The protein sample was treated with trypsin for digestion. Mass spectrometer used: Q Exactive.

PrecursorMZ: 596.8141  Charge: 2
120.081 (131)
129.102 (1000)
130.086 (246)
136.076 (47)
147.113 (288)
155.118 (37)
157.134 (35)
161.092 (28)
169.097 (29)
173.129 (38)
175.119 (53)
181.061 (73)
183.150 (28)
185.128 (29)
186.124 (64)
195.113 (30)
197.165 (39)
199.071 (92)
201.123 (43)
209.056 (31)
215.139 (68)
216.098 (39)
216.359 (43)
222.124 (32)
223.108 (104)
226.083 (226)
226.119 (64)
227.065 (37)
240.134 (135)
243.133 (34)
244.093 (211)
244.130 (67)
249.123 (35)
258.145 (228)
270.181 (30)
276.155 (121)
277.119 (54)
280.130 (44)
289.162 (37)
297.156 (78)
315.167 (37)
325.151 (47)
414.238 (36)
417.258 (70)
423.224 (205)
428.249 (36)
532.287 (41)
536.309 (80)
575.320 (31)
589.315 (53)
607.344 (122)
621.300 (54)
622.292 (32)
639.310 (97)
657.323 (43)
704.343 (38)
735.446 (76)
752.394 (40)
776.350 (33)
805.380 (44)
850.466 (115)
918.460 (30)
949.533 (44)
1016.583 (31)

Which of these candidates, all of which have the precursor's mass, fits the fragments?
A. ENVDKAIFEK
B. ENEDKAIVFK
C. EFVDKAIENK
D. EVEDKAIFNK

A, that is, ENVDKAIFEK. Matches (b and y ions) = 11 for A, 4 for B, 3 for C and 2 for D.

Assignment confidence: 99%
Identified fragments:
m/z 129.102: y1-H2O
m/z 147.113: y1
m/z 130.086: y1-NH3
m/z 258.145: y2-H2O
m/z 226.083: b2-H2O
m/z 244.093: b2
m/z 423.224: y3
m/z 120.081: immonium F
m/z 607.344: y5
m/z 276.155: y2
m/z 850.466: y7
m/z 639.310: b6-H2O
m/z 536.309: y4
m/z 735.446: y6
m/z 244.130: int(DK)
m/z 277.119: int(FE)
m/z 325.151: b3-H2O
m/z 949.533: y8
m/z 657.323: b6
m/z 532.287: y9++
m/z 752.394: b7-H2O
m/z 216.098: a2
m/z 315.167: a3
m/z 227.065: b2-NH3
m/z 428.249: int(DKAI)
m/z 157.134: int(AI-CO)
m/z 249.123: int(FE-CO)
m/z 185.128: int(AI)